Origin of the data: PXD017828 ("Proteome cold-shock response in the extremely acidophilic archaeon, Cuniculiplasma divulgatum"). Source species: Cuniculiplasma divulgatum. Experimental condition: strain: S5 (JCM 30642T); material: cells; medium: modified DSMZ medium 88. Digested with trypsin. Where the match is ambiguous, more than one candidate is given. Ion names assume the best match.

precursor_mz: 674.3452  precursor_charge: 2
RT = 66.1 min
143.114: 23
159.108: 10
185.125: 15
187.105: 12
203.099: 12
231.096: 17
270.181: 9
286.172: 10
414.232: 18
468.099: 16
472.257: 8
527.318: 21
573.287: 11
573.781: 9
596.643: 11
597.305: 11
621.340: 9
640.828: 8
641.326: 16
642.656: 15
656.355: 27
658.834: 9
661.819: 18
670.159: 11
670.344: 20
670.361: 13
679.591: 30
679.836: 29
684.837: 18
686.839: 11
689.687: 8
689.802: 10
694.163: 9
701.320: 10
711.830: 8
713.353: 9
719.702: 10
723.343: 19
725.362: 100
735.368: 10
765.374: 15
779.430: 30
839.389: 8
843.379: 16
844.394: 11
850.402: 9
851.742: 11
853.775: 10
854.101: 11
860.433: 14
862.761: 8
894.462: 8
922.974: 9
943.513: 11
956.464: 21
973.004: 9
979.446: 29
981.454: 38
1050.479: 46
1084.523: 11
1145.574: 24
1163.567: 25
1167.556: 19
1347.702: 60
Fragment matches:
187.105  b_2
286.172  b_3
414.232  b_4
527.318  b_5
943.513  b_9
1145.574  b_11
1347.702  precursor
Candidates:
#1 SVVQISSEISDLA (0.65)